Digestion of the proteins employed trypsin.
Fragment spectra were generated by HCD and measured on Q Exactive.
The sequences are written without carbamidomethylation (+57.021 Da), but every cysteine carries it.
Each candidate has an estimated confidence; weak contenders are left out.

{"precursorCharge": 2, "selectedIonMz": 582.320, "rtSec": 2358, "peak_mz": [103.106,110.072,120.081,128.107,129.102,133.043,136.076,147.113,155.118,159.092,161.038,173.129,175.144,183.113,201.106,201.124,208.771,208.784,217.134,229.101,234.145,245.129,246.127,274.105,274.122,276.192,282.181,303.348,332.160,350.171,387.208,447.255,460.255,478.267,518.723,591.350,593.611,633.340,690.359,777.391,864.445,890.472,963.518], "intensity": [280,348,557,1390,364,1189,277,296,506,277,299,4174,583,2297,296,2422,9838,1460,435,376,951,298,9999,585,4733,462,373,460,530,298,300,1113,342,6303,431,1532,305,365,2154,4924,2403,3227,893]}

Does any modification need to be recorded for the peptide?
None to report.

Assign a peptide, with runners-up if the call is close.
VTVSADIPFSK
Confidence: firm

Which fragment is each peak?
mz,ion
120.081,F immonium
129.102,y1-H2O
147.113,y1
173.129,a2
183.113,b2-H2O
201.124,b2
234.145,y2
274.105,int(SAD)
282.181,b3-H2O
332.160,int(PFS)
460.255,y4-H2O
478.267,y4
591.350,y5
864.445,y8
963.518,y9

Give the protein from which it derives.
Large ribosomal subunit protein eL22 (BOX15_Mlig002252g2, A0A267DFX9), residues 73 to 83.